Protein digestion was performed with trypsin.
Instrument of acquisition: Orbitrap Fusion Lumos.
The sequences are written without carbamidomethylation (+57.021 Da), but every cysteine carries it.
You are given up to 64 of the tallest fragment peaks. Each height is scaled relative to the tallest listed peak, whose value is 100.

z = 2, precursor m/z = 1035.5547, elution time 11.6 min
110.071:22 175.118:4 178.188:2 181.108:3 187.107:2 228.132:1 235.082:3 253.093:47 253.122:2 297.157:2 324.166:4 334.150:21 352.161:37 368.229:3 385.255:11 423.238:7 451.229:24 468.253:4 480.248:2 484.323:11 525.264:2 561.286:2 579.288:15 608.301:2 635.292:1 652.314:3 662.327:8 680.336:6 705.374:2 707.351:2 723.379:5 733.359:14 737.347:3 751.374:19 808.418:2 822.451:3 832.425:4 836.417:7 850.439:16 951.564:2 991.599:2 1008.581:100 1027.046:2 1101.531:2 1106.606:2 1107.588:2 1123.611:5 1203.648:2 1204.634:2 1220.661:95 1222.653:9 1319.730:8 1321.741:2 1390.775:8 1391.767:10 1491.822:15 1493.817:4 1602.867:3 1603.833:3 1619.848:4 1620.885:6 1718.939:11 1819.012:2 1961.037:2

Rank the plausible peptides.
HDVVQTAVPDGPLQEVPLR, probability 99%

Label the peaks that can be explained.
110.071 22 imm(H)
175.118 4 y1
178.188 2 unknown
181.108 3 unknown
187.107 2 unknown
228.132 1 int VQ
235.082 3 b2-H2O
253.093 47 b2
253.122 2 unknown
297.157 2 unknown
324.166 4 a3
334.150 21 b3-H2O
352.161 37 b3
368.229 3 y3-NH3
385.255 11 y3
423.238 7 unknown
451.229 24 b4
468.253 4 unknown
480.248 2 int PDGPL
484.323 11 y4
525.264 2 unknown
561.286 2 unknown
579.288 15 b5
608.301 2 int PDGPLQ
635.292 1 unknown
652.314 3 unknown
662.327 8 b6-H2O
680.336 6 b6
705.374 2 unknown
707.351 2 unknown
723.379 5 a7
733.359 14 b7-H2O
737.347 3 unknown
751.374 19 b7
808.418 2 unknown
822.451 3 a8
832.425 4 b8-H2O
836.417 7 unknown
850.439 16 b8
951.564 2 y8
991.599 2 unknown
1008.581 100 y9
1027.046 2 prec-NH3++
1101.531 2 b11-H2O
1106.606 2 unknown
1107.588 2 unknown
1123.611 5 y10
1203.648 2 unknown
1204.634 2 unknown
1220.661 95 y11
1222.653 9 unknown
1319.730 8 y12
1321.741 2 unknown
1390.775 8 y13
1391.767 10 y13 isotope
1491.822 15 y14
1493.817 4 unknown
1602.867 3 unknown
1603.833 3 unknown
1619.848 4 unknown
1620.885 6 unknown
1718.939 11 y16
1819.012 2 unknown
1961.037 2 unknown

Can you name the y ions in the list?
y1, y3, y4, y8, y9, y10, y11, y12, y13, y14 and y16.

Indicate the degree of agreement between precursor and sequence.
m/z calculated: 1035.5526. Resulting error: +2.1 ppm.